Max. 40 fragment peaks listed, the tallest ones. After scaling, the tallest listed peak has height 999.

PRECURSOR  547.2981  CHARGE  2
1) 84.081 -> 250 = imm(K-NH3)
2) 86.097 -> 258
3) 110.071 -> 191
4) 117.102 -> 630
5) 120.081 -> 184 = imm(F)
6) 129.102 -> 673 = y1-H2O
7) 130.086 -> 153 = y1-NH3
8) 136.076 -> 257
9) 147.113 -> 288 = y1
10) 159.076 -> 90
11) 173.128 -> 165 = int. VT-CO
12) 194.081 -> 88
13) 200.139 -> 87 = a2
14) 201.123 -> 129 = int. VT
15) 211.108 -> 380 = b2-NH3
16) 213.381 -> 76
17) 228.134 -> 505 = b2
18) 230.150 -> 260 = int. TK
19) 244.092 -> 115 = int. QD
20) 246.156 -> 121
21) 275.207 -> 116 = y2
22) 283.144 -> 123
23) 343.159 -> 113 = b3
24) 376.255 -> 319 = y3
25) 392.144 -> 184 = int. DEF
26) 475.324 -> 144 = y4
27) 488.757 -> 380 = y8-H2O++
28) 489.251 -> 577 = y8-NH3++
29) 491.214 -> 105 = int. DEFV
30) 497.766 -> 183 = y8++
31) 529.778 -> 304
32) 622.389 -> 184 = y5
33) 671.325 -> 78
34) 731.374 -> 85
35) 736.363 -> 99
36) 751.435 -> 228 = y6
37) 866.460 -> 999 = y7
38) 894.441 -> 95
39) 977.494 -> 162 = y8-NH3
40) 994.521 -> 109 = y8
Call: VQDEFVTKK
ID confidence: very strong, 99%
Modified residues: none
Mass error: +0.1 ppm
Backbone bonds with an ion: 8 of 8
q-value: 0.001
Measured neutral mass: 1092.582 Da

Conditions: Material from Maribacter sp. MAR_2009_72 was analysed. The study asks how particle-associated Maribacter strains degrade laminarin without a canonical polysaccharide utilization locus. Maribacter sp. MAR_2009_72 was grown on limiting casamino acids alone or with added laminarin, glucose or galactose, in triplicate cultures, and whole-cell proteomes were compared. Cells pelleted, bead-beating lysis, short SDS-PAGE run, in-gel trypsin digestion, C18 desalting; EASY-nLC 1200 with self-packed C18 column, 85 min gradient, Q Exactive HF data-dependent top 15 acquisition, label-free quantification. Sample conditions: strain: MAR_2009_72 (DSM 29384); material: cells; medium: HaHa_100V with 0.3 g/L casamino acids; treatment: galactose; dose: 2 g/L; time: harvest at OD600 0.25. Cleavage enzyme: trypsin. MS2 spectra: HCD, acquired on Q Exactive HF.